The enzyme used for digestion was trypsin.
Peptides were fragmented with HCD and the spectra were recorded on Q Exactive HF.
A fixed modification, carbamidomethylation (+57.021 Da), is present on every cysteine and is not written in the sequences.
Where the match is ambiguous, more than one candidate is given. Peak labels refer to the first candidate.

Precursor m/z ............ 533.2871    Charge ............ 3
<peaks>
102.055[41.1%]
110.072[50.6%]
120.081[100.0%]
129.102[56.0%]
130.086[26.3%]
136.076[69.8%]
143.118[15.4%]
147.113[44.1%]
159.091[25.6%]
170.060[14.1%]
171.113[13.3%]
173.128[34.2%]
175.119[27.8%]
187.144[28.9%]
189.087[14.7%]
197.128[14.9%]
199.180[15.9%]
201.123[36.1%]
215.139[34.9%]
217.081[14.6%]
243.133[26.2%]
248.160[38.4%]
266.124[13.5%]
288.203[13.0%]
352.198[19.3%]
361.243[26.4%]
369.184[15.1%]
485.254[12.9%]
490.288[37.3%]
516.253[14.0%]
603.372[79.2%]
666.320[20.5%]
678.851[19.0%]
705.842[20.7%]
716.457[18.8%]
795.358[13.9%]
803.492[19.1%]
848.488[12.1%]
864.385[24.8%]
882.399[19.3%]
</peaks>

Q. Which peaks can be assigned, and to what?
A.
147.113,y1 +K
248.160,y2 +T
361.243,y3 +L
490.288,y4 +E
603.372,y5 +L
716.457,y6 +L
803.492,y7 +S
215.139,b2 +TL
352.198,b3 +H
666.320,b6 +QGE
795.358,b7 +E
882.399,b8 +S
129.102,y1-H2O
130.086,y1-NH3
197.128,b2-H2O
864.385,b8-H2O
187.144,a2
173.128,int SL-CO
189.087,int ES-CO
201.123,int SL
217.081,int ES
243.133,int LE
266.124,int HQ
102.055,Imm-E
110.072,Imm-H

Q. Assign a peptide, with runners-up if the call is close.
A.
1. TLHQGEESLLELTK: high, 99%